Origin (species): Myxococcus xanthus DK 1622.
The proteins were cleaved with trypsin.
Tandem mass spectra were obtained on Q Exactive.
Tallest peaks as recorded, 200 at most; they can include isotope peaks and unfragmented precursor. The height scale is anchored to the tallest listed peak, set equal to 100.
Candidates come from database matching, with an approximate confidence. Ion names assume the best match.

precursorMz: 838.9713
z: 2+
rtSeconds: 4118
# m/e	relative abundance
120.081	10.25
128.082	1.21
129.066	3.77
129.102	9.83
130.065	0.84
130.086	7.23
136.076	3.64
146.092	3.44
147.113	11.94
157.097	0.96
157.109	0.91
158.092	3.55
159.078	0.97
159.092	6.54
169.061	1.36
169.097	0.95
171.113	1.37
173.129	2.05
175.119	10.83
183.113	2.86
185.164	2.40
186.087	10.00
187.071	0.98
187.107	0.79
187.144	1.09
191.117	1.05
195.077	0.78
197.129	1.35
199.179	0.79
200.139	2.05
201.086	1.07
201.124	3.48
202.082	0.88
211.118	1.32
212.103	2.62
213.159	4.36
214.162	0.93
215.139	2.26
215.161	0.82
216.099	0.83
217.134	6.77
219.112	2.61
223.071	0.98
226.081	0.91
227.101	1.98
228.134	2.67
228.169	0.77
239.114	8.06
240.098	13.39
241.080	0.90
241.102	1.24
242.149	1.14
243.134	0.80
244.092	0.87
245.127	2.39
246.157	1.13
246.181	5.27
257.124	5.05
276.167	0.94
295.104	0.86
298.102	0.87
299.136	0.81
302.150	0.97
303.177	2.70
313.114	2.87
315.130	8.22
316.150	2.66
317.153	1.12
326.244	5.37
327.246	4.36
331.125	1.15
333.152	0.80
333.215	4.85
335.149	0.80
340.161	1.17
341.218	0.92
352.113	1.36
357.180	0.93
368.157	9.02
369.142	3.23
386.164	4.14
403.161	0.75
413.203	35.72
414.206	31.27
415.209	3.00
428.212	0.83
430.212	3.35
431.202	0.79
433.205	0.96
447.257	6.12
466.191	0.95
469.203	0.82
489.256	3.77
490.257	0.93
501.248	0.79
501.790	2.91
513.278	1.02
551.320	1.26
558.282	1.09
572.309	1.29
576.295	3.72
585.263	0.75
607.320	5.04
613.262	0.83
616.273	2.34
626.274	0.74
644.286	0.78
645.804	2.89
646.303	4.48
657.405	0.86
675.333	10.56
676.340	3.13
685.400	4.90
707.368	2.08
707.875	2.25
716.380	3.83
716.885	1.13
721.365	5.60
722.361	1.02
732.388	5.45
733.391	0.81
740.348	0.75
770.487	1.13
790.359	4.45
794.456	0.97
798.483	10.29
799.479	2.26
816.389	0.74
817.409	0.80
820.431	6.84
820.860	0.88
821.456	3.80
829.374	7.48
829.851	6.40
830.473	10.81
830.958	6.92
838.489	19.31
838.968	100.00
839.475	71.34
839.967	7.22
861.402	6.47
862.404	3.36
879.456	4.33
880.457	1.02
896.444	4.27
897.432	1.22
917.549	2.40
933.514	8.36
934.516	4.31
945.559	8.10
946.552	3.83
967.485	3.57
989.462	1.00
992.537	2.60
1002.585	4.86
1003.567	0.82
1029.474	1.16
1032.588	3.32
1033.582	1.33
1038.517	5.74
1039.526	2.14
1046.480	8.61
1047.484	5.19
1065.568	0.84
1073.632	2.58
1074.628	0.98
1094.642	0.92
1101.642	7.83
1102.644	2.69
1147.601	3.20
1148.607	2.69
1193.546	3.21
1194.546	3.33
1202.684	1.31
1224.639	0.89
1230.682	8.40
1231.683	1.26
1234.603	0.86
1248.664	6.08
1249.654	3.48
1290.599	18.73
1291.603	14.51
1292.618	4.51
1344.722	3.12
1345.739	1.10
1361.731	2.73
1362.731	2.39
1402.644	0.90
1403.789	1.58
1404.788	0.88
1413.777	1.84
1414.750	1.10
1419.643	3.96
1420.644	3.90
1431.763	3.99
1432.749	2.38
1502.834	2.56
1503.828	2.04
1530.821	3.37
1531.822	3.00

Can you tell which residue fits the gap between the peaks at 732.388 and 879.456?
A difference of 147.068 is observed; it matches phenylalanine (F), residue mass 147.068.

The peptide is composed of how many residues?
It has 15 residues.

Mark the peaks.
* 147.113 = y1
* 246.181 = y2
* 333.215 = y3
* 447.257 = y4
* 576.295 = y5
* 732.388 = y7
* 879.456 = y8
* 992.537 = y9
* 572.309 = b5
* 685.400 = b6
* 798.483 = b7
* 945.559 = b8
* 1002.585 = b9
* 501.790 = b9++
* 1101.642 = b10
* 551.320 = b10++
* 1230.682 = b11
* 1344.722 = b12
* 1431.763 = b13
* 716.380 = b13++
* 1530.821 = b14
* 129.102 = y1-H2O
* 130.086 = y1-NH3
* 228.169 = y2-H2O
* 558.282 = y5-H2O
* 1502.834 = y14-H2O
* 1414.750 = b13-NH3
* 707.368 = b13-H2O++
* 707.875 = b13-NH3++
* 657.405 = a6
* 770.487 = a7
* 1202.684 = a11
* 838.968 = prec++
* 313.114 = int. ENS-H2O
* 331.125 = int. ENS
* 341.218 = int. NLL
* 433.205 = int. FGVE
* 120.081 = immonium F
* 716.885 = b13++ isotope
* 733.391 = y7 isotope
* 839.475 = prec++ isotope
* 880.457 = y8 isotope
* 1102.644 = b10 isotope
* 1231.683 = b11 isotope
* 1503.828 = y14-H2O isotope
* 1531.822 = b14 isotope

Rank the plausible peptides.
RISTNLLFGVENSVK
Probability: 99%
Alternatives: none in contention
Probable second peptide in the scan: NAELTDVLVNPAYTR [z=2] - y1 175.119, b2 186.087, y2 276.167, b3 315.130, b4 428.212, y5 607.320, b6 644.286, y6 721.365, y7 820.431, y8 933.514, y9 1032.588, y11 1248.664